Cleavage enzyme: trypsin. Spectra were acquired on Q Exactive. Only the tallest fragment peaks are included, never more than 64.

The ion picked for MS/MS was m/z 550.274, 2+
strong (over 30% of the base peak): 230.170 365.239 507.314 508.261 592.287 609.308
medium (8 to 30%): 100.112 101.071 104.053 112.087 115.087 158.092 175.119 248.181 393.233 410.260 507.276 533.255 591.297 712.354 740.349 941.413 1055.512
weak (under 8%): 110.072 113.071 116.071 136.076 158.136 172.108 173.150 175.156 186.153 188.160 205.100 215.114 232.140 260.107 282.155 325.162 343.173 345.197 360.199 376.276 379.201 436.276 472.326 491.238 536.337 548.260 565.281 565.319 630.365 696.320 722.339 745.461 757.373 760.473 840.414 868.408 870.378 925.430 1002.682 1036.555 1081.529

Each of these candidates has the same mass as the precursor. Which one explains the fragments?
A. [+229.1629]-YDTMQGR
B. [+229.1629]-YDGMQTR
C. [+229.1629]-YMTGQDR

Selected: A, [+229.1629]-YDTMQGR.

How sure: almost certain, 99%
Labelled peaks: [(175.119, "y1 +R"), (232.140, "y2 +G"), (360.199, "y3 +Q"), (491.238, "y4 +M"), (592.287, "y5 +T"), (393.233, "b1 +[+229.1629]-Y"), (508.261, "b2 +D"), (609.308, "b3 +T"), (740.349, "b4 +M"), (868.408, "b5 +Q"), (925.430, "b6 +G"), (158.092, "y1-NH3"), (215.114, "y2-NH3"), (343.173, "y3-NH3"), (591.297, "b3-H2O"), (722.339, "b4-H2O"), (365.239, "a1"), (712.354, "a4"), (840.414, "a5"), (260.107, "MQ internal"), (101.071, "Imm-Q"), (104.053, "Imm-M"), (112.087, "Imm-R-NH3"), (136.076, "Imm-Y"), (230.170, "whole tag")]